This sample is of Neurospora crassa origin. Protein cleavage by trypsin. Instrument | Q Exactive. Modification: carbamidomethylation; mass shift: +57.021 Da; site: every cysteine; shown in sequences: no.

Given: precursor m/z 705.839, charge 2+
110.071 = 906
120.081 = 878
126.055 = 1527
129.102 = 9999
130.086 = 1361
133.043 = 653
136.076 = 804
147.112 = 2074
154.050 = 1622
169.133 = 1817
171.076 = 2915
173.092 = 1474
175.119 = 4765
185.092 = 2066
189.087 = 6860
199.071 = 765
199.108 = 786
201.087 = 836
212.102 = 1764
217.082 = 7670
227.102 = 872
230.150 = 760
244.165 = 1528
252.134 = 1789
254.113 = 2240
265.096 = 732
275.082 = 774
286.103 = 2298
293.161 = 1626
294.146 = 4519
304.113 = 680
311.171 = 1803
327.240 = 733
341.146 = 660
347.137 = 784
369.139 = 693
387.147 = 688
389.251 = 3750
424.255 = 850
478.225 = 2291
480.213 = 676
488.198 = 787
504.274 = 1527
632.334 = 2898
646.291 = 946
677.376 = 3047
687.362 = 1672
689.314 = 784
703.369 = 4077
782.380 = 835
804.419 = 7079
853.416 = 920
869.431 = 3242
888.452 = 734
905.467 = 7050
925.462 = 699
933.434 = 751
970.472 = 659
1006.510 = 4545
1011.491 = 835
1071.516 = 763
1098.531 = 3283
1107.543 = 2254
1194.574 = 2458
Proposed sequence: SESTTTTAQDTLR (confident)
PTMs: none
Formula: C55H95N17O26
Theoretical neutral mass: 1409.6634 Da
Bond coverage: 10 of 12
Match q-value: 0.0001
Species: Neurospora crassa
Peak assignments:
- y1, 175.12
- y3, 389.25
- y4, 504.27
- y5, 632.33
- y6, 703.37
- y7, 804.42
- y8, 905.47
- y9, 1006.51
- y10, 1107.54
- y11, 1194.57
- b2, 217.08
- b3, 304.11
- y8-NH3, 888.45
- b2-H2O, 199.07
- b3-H2O, 286.10
- b4-H2O, 387.15
- b5-H2O, 488.20
- a2, 189.09
- int(TA), 173.09